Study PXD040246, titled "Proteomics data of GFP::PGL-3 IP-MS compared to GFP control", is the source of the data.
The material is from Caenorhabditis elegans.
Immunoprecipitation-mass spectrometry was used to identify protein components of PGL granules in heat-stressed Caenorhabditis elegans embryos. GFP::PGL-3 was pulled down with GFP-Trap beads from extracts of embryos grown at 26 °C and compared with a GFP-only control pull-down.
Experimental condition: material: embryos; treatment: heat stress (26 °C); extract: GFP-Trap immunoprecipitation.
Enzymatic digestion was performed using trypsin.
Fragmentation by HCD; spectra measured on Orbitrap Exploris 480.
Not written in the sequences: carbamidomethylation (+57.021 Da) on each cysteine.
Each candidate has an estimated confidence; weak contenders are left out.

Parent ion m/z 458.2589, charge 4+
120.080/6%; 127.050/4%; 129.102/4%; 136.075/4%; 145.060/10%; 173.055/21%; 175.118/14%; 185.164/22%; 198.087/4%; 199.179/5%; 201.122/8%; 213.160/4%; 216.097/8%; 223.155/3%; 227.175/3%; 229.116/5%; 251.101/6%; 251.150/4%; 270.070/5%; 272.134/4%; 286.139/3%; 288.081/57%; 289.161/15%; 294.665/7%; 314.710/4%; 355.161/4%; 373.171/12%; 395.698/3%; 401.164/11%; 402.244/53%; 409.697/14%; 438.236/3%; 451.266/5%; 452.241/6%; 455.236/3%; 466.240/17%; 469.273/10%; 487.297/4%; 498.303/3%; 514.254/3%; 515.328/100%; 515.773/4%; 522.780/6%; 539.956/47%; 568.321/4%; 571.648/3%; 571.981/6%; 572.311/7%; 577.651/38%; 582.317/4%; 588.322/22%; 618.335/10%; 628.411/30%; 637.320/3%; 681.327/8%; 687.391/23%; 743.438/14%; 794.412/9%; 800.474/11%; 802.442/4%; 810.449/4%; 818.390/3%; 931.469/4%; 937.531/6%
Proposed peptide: VLSRPNPEHLVHIYR
Match probability: 99%
Mods: none
Molecular formula: C83H132N26O21
Monoisotopic mass: 1829.0060 Da
Mass error: +0.3 ppm
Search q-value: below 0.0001
Taxon: Caenorhabditis elegans
Interpreted peaks: y1 (175.118), y3 (451.266), y4 (588.322), y4^2 (294.665), y5 (687.391), y6 (800.474), y7 (937.531), y7^2 (469.273), y9^2 (582.317), y13^3 (539.956), y14^3 (577.651), b2 (213.160), b9^2 (515.773), b10^2 (572.311), b8-H2O^2 (438.236), a2 (185.164), internal-SRPN (455.236), imm. Y (136.075)